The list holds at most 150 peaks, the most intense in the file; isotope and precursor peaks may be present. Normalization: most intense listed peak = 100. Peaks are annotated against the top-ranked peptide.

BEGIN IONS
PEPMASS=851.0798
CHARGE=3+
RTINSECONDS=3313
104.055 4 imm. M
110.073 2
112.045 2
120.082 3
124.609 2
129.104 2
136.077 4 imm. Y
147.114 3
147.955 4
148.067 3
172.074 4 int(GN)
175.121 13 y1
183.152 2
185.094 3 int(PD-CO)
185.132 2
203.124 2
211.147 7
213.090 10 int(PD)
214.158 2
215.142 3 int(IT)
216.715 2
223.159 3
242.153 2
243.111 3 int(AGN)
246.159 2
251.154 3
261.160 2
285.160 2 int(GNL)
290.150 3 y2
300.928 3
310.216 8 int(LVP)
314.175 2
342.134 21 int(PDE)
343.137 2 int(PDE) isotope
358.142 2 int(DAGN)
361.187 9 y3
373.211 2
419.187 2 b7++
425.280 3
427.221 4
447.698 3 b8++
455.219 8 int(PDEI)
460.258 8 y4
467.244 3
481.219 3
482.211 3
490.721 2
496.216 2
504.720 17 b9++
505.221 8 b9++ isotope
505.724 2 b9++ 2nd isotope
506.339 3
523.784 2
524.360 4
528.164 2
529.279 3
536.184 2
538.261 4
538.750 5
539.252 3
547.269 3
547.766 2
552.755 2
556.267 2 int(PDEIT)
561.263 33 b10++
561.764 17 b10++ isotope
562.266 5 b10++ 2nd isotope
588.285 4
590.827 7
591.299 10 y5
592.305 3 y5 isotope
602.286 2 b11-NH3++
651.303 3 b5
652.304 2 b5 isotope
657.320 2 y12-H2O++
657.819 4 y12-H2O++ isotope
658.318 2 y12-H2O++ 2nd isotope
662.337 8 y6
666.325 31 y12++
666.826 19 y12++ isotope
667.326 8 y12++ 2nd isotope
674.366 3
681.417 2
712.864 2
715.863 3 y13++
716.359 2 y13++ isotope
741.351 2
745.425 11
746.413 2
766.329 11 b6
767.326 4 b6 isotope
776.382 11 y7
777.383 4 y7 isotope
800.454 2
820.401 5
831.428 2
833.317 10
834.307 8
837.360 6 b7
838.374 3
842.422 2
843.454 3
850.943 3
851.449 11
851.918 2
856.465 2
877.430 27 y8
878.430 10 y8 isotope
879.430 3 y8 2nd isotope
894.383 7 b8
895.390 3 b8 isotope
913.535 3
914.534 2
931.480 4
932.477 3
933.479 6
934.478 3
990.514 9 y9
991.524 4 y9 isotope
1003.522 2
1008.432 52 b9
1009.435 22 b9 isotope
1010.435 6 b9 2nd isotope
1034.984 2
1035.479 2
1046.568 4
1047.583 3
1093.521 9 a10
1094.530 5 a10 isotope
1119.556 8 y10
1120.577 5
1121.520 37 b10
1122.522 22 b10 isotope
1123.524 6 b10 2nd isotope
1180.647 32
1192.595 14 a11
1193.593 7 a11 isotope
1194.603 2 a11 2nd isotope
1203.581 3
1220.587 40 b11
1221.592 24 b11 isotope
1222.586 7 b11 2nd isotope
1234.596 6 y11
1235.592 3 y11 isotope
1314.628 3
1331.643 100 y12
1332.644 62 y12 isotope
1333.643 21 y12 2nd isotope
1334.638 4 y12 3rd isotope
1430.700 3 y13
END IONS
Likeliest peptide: AREYMDAGNLVPDEITNAMVADR
Estimated confidence: firm, 99%
Modified residues: none; Formula: C106H171N31O38S2; Theoretical neutral mass: 2550.1843 Da; Precursor mass error: +13.0 ppm; Explained intensity: 76%; Observed mass: 2550.218 Da; Order not shown by the fragments: A1-M5

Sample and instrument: Recorded for this sample: material: bacterial cells; medium: meat simulation medium; time: exponential growth phase. Digested with trypsin. How were the spectra acquired? On Q Exactive HF-X, using HCD.